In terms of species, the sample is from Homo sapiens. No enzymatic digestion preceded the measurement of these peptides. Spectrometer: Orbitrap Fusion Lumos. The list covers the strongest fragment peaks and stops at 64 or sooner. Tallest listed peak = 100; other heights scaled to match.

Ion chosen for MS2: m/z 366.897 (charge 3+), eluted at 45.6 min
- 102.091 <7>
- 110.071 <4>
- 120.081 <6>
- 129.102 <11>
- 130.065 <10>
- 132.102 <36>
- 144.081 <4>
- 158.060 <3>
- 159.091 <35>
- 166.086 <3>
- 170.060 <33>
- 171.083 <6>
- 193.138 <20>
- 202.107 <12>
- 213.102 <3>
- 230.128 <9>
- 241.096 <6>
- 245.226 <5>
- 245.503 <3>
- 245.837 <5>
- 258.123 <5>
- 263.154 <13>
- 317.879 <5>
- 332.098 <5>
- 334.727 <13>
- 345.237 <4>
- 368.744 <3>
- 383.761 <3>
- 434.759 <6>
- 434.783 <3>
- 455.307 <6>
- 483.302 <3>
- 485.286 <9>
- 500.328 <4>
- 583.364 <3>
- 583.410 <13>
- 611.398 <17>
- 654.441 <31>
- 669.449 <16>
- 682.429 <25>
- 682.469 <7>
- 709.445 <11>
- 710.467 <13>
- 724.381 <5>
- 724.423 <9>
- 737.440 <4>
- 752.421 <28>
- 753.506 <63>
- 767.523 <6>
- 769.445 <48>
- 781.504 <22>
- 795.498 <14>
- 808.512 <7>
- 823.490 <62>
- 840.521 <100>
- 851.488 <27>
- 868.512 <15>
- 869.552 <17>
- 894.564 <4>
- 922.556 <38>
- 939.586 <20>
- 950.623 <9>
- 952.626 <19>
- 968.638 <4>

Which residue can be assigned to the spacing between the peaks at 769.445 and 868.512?
The step is 99.067; valine (V) has residue mass 99.068 and matches it.

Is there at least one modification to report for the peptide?
Negative.

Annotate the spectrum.
y1 +L (132.102), b2 +WA (258.123), b6 (769.445), b7 +V (868.512), b7++ (434.759), b6-NH3 (752.421), b7-NH3 (851.488), a2 (230.128), a7 (840.521), internal-LRNV (483.302), immonium W (159.091)

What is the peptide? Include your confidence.
WAKLRNVVL
Probability: 98%

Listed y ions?
y1.

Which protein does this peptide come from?
DENN domain-containing protein 4B (DENND4B, O75064), residues 874 to 882.